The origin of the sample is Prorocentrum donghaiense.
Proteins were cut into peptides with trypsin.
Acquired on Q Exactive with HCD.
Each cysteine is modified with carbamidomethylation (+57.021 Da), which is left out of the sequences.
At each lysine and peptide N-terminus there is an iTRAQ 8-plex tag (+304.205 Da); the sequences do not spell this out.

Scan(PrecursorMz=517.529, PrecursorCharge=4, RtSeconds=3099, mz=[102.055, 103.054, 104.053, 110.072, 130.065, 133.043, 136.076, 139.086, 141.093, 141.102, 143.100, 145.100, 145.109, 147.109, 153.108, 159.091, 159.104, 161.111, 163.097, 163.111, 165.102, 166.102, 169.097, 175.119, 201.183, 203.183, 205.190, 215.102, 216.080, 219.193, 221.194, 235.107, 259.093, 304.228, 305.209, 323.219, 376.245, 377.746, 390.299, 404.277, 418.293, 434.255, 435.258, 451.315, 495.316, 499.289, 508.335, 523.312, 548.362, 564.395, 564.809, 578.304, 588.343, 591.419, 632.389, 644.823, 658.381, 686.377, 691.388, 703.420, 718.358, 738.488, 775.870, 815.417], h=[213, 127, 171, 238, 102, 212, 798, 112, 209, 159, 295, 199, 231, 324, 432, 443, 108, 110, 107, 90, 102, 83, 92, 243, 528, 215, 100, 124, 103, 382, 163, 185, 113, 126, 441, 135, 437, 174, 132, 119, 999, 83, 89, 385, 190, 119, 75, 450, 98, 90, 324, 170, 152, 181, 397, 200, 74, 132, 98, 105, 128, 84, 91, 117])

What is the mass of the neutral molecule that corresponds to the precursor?
Evaluating 4 × (m/z − 1.00728) gives 2066.087 Da.

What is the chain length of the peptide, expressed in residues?
Residue count: 11.

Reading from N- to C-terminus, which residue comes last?
Arginine [R].

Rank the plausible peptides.
IVDFCMQDFKR (very high, 99%)

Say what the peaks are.
104.053 = Imm-M, 133.043 = Imm-C(cam), 175.119 = y1, 305.209 = cleaved tag, 377.746 = y3++, 390.299 = a1, 418.293 = b1, 435.258 = y4++, 499.289 = y5++, 564.809 = y6++, 632.389 = b3, 644.823 = y7++, 718.358 = y8++, 775.870 = y9++

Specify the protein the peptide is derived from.
Heat shock protein 70 (PMIC02512_LOCUS3705, A0A7S2TEJ0, Prorocentrum micans), residues 79 to 89; number of other genes with the same peptide: 14.

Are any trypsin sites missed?
The sequence shows 1: after K10.

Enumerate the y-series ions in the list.
y1, y3, y4, y5, y6, y7, y8 and y9.